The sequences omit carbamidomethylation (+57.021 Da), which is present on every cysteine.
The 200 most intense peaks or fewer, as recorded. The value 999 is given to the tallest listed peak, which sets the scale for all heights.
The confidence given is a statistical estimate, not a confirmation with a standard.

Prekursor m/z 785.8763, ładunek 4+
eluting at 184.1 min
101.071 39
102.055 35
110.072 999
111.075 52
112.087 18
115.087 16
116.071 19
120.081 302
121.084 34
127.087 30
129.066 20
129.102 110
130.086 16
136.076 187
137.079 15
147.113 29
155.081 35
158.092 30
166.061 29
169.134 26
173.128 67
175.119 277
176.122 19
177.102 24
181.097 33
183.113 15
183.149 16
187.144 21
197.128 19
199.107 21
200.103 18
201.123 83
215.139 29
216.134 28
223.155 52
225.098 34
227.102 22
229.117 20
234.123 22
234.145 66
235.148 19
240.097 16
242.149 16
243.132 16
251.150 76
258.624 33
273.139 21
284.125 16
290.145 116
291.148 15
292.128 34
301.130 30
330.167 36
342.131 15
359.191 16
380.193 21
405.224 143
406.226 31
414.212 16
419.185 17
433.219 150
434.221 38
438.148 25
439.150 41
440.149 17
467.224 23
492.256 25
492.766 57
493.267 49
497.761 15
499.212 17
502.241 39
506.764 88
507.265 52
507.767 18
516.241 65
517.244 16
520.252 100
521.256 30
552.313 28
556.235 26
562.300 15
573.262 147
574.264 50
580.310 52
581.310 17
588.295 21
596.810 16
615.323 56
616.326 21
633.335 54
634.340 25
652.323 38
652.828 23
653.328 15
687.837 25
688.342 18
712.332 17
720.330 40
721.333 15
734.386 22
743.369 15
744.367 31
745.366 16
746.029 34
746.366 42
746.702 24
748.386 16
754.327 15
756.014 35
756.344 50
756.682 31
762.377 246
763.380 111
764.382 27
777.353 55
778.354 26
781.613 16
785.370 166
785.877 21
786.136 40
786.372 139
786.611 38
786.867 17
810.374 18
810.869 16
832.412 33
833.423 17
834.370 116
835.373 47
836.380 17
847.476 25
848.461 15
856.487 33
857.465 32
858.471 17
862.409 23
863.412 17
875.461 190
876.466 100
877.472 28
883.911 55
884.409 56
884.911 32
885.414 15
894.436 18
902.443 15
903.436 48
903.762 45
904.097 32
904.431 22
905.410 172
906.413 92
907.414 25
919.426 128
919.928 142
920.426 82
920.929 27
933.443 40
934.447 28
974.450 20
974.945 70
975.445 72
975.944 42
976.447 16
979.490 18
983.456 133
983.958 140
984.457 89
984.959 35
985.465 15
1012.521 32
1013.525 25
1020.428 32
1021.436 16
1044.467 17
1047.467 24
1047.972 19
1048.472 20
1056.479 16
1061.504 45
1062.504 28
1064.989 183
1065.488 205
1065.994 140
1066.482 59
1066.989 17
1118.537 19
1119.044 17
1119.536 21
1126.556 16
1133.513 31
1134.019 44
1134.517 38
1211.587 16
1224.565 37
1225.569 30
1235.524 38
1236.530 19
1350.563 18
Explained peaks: 101.071 Imm-Q, 102.055 Imm-E, 110.072 Imm-H, 111.075 Imm-H isotope, 112.087 Imm-R-NH3, 120.081 Imm-F, 121.084 Imm-F isotope, 129.066 internal AG, 136.076 Imm-Y, 137.079 Imm-Y isotope, 155.081 a(2), 158.092 y(1)-NH3, 173.128 internal SL-CO, 175.119 y(1), 176.122 y(1) isotope, 183.113 internal SL-H2O, 199.107 internal PE-CO, 200.103 internal QA, 201.123 internal SL, 215.139 internal LE-CO, 223.155 internal LH-CO, 225.098 internal HS, 227.102 internal PE, 243.132 internal LE, 251.150 internal LH, 258.624 y(4)²⁺, 284.125 internal GPE, 290.145 y(2), 291.148 y(2) isotope, 292.128 internal YQ, 301.130 internal HY, 330.167 internal SLE, 342.131 internal PED, 380.193 internal ELH, 405.224 a(4), 406.226 a(4) isotope, 414.212 internal LHY, 419.185 y(3), 433.219 b(4), 434.221 b(4) isotope, 467.224 internal HSLE, 492.256 a(5), 497.761 b(9)-H2O²⁺, 499.212 y(4)-NH3, 502.241 b(5)-H2O, 506.764 b(9)²⁺, 507.265 b(9)²⁺ isotope, 507.767 b(9)²⁺ 2nd isotope, 516.241 y(4), 517.244 y(4) isotope, 520.252 b(5), 521.256 b(5) isotope, 556.235 y(5)-NH3, 573.262 y(5), 574.264 y(5) isotope, 588.295 b(10)²⁺, 615.323 b(6)-H2O, 616.326 b(6)-H2O isotope, 633.335 b(6), 634.340 b(6) isotope, 652.323 b(11)²⁺, 652.828 b(11)²⁺ isotope, 653.328 b(11)²⁺ 2nd isotope, 687.837 b(12)²⁺, 688.342 b(12)²⁺ isotope, 720.330 y(6), 721.333 y(6) isotope, 734.386 a(7), 744.367 b(7)-H2O, 745.366 b(7)-H2O isotope, 746.029 b(19)³⁺, 746.366 b(19)³⁺ isotope, 746.702 b(19)³⁺ 2nd isotope, 756.014 y(20)³⁺, 756.344 y(20)³⁺ isotope, 756.682 y(20)³⁺ 2nd isotope, 762.377 b(7), 763.380 b(7) isotope, 764.382 b(7) 2nd isotope, 777.353 y(7), 778.354 y(7) isotope, 781.613 prec-NH3⁴⁺, 785.877 prec⁴⁺, 810.374 y(15)²⁺, 810.869 y(15)²⁺ isotope, 834.370 y(8), 835.373 y(8) isotope, 836.380 y(8) 2nd isotope, 875.461 b(8), 876.466 b(8) isotope, 877.472 b(8) 2nd isotope, 883.911 y(16)²⁺, 884.409 y(16)²⁺ isotope, 884.911 y(16)²⁺ 2nd isotope, 885.414 y(16)²⁺ 3rd isotope, 903.436 y(24)³⁺, 905.410 y(9), 906.413 y(9) isotope, 907.414 y(9) 2nd isotope, 919.426 y(17)²⁺, 919.928 y(17)²⁺ isotope, 920.426 y(17)²⁺ 2nd isotope, 920.929 y(17)²⁺ 3rd isotope, 974.450 y(18)-H2O²⁺, 974.945 y(18)-NH3²⁺, 975.445 y(18)-NH3²⁺ isotope, 975.944 y(18)-NH3²⁺ 2nd isotope, 976.447 y(18)-NH3²⁺ 3rd isotope, 983.456 y(18)²⁺, 983.958 y(18)²⁺ isotope, 984.457 y(18)²⁺ 2nd isotope, 984.959 y(18)²⁺ 3rd isotope, 1012.521 b(9), 1013.525 b(9) isotope, 1020.428 y(10), 1021.436 y(10) isotope, 1056.479 y(19)-NH3²⁺, 1064.989 y(19)²⁺, 1065.488 y(19)²⁺ isotope, 1065.994 y(19)²⁺ 2nd isotope, 1118.537 b(19)²⁺, 1119.044 b(19)²⁺ isotope, 1133.513 y(20)²⁺, 1134.019 y(20)²⁺ isotope, 1134.517 y(20)²⁺ 2nd isotope, 1235.524 y(12), 1236.530 y(12) isotope, 1350.563 y(13)
Leading candidate: [Gln->pyro-Glu]-QALHSLELHYQAFLRDSQDAGGFGPEDR
Certainty: confident
Modified residues: cyclisation to pyroglutamate on the N-terminus; Elemental formula: C138H202N40O45; Monoisotopic mass: 3139.4748 Da; Intensity explained: 78%; Measured neutral mass: 3139.476 Da

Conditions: Organism of origin: Homo sapiens. The sample: material: peripheral blood mononuclear cells; treatment: inflammatory stimulation; extract: nuclear proteins; method: Q Exactive LC-MS/MS. Proteins were proteolysed with trypsin. The peptide ions were fragmented by HCD.